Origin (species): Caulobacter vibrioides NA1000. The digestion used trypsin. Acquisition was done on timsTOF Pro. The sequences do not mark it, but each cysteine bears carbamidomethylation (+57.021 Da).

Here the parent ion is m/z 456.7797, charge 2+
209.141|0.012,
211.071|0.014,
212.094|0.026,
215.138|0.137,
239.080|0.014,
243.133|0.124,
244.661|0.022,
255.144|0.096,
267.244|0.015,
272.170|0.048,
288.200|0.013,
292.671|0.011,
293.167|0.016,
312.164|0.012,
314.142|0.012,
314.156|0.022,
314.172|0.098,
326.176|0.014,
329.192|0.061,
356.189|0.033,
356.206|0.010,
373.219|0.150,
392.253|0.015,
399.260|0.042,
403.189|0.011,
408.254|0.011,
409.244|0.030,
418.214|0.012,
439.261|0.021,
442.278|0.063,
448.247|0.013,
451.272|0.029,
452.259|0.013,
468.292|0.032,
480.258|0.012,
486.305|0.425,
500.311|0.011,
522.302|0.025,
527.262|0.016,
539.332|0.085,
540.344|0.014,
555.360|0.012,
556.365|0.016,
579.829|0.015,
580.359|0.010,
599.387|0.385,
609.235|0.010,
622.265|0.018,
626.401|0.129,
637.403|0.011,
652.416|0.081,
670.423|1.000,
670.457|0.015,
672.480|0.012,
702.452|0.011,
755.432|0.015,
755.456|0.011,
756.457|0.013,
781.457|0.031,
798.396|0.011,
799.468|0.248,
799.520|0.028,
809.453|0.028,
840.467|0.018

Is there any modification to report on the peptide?
No, none to report.

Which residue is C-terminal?
That is arginine (R).

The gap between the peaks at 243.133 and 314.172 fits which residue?
The gap equals 71.039 and corresponds to alanine (A), which has a residue mass of 71.037.

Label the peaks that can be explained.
{"a2": 215.138, "b2": 243.133, "y2-NH3": 255.144, "y2": 272.170, "b3": 314.172, "y3-NH3": 356.189, "y3": 373.219, "int(ALIT)": 399.260, "b4-H2O": 409.244, "y4-H2O": 468.292, "y4": 486.305, "b5": 540.344, "y5": 599.387, "y6-H2O": 652.416, "y6": 670.423, "y7-H2O": 781.457, "y7": 799.468}

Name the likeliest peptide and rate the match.
* LEALITPR (prob. 99%)

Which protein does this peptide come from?
GDP-perosamine synthase (per, Q9A9H3), residues 117 to 124.

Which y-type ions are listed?
y2, y3, y4, y5, y6 and y7.